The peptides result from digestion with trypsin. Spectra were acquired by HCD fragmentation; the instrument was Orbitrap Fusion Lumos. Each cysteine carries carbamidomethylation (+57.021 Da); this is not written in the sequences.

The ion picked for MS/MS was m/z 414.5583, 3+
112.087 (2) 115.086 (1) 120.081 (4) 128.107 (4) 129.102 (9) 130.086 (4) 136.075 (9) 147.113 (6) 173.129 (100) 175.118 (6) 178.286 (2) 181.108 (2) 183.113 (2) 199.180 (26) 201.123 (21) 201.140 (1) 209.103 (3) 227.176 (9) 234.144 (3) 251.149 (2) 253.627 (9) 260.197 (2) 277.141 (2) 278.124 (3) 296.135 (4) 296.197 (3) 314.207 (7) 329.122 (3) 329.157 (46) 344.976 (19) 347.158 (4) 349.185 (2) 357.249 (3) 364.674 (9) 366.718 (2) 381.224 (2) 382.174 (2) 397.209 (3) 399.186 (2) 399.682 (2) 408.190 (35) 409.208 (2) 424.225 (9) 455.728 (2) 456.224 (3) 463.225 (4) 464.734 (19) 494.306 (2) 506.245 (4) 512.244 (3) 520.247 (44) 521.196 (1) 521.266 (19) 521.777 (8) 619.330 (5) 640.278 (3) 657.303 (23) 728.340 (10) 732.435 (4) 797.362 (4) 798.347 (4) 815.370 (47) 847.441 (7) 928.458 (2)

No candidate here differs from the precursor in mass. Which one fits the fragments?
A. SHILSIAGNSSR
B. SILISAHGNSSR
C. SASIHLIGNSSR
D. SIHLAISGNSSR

B
Compare the matched b and y ions: 4 for A, 14 for B, 4 for C and 6 for D.

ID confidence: 99%
Matched peaks: 112.09 is immonium R-NH3, 173.13 is a2, 175.12 is y1, 181.11 is AH-CO internal, 183.11 is b2-H2O, 199.18 is IL-CO internal, 201.12 is b2, 209.10 is AH internal, 227.18 is IL internal, 278.12 is SAH-H2O internal, 296.14 is SAH internal, 296.20 is b3-H2O, 314.21 is b3, 329.16 is y6^2, 349.19 is y3, 364.67 is y7^2, 399.19 is y8-H2O^2, 399.68 is y8-NH3^2, 408.19 is y8^2, 455.73 is y9-H2O^2, 456.22 is y9-NH3^2, 463.23 is y4, 464.73 is y9^2, 520.25 is y5, 640.28 is y6-NH3, 657.30 is y6, 728.34 is y7, 797.36 is y8-H2O, 798.35 is y8-NH3, 815.37 is y8, 928.46 is y9
Likely also present: HRPDLIDYSK (3+), giving 147.11 is y1, 234.14 is y2, 397.21 is y3, 506.25 is b4, 619.33 is b5, 847.44 is b7